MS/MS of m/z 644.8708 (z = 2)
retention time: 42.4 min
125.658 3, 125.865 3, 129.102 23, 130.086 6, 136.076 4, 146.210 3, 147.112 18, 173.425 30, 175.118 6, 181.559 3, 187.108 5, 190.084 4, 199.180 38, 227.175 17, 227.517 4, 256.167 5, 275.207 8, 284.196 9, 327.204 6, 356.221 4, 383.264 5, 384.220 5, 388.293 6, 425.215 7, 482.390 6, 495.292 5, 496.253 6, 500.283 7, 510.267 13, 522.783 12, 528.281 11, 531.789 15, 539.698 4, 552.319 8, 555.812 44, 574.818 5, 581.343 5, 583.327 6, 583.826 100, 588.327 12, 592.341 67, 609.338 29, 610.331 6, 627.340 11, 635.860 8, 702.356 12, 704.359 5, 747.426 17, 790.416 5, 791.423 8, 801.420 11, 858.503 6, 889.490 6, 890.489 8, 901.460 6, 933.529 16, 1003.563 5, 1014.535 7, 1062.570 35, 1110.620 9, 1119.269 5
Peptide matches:
* LIEK(+58.01)TEELKK (75%)
Neutral mass: 1287.727 Da
Peak annotations:
mz,ion
199.180,a2
1062.570,y8
129.102,y1-H2O
147.112,y1
747.426,y6
227.175,b2
933.529,y7
531.789,y8++
522.783,y8-H2O++
588.327,y9++
635.860,precursor-H2O++
275.207,y2
1014.535,b8
388.293,y3
130.086,y1-NH3
901.460,b7
356.221,b3

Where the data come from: Sample conditions: material: cell lysate; treatment: vehicle (DMSO); time: 4 h. The peptides come from proteins digested with trypsin. The mass spectrometer used for acquisition was Orbitrap Fusion.